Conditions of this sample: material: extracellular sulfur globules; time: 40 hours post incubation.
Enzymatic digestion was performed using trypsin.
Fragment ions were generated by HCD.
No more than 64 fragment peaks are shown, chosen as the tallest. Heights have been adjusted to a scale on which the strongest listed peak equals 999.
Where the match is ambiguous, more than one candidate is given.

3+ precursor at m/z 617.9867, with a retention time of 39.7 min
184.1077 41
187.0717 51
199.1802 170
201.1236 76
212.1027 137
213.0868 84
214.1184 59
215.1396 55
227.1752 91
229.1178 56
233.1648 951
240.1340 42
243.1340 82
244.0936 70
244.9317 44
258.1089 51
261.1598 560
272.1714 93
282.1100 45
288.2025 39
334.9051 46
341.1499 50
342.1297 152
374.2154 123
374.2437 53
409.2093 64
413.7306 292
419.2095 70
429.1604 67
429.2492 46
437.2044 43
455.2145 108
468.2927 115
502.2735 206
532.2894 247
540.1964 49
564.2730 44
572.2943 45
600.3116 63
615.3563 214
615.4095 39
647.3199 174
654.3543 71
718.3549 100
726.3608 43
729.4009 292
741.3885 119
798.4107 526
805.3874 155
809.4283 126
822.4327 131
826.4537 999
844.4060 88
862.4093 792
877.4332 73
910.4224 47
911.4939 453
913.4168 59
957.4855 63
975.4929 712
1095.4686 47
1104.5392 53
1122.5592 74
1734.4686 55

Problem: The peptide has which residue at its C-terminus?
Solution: Arginine, written R.

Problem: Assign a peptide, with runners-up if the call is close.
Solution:
  LLEESPDELPNLQQAR | 0.99

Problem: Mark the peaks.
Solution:
826.4537 → y7
413.7306 → y7^2
729.4009 → y6
615.3563 → y5
502.2735 → y4
199.1802 → a2
342.1297 → internal PDE
809.4283 → y7-NH3
374.2154 → y3
455.2145 → internal PDEL
227.1752 → b2
429.1604 → internal ESPD
913.4168 → b8
572.2943 → b5
Further peaks fit a co-eluting peptide: IFLGSADIM[Oxidation]PR, 2+, precursor 618.33. Ions: b2 261.1598, y2 272.1714, b3 374.2437, y3 419.2095, y4 532.2894, y5 647.3199, y6 718.3549, y7 805.3874, y8 862.4093, y9 975.4929, y10 1122.5592